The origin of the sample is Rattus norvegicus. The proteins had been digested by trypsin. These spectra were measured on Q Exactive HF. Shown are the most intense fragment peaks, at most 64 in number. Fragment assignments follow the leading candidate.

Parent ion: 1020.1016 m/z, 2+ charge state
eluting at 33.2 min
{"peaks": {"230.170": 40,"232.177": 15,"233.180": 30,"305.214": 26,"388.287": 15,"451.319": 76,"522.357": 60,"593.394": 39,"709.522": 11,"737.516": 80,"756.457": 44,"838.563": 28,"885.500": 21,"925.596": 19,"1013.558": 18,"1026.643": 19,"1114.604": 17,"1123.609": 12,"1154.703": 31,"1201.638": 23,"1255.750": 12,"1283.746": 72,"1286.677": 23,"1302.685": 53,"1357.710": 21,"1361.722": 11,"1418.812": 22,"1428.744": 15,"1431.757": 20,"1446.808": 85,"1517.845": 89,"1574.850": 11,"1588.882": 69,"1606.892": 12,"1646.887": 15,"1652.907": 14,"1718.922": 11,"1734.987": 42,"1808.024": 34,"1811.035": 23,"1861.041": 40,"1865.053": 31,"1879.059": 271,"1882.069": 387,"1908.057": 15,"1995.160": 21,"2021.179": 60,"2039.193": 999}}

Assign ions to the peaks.
451.32: y(1), 522.36: y(2), 593.39: y(3), 756.46: y(4), 885.50: y(5), 1013.56: y(6), 1114.60: y(7), 1201.64: y(8), 1302.69: y(9), 737.52: b(1), 838.56: b(2), 925.60: b(3), 1026.64: b(4), 1154.70: b(5), 1283.75: b(6), 1446.81: b(7), 1517.85: b(8), 1588.88: b(9), 709.52: a(1), 1255.75: a(6), 1418.81: a(7), 2039.19: precursor, 305.21: tag ion

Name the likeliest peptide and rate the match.
(+304.21)-K(+304.21)TSTQEYAAK(+304.21) (confidence 99%)

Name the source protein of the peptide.
Calcium/calmodulin-dependent protein kinase type II subunit gamma (Camk2g, P11730), residues 34 to 43.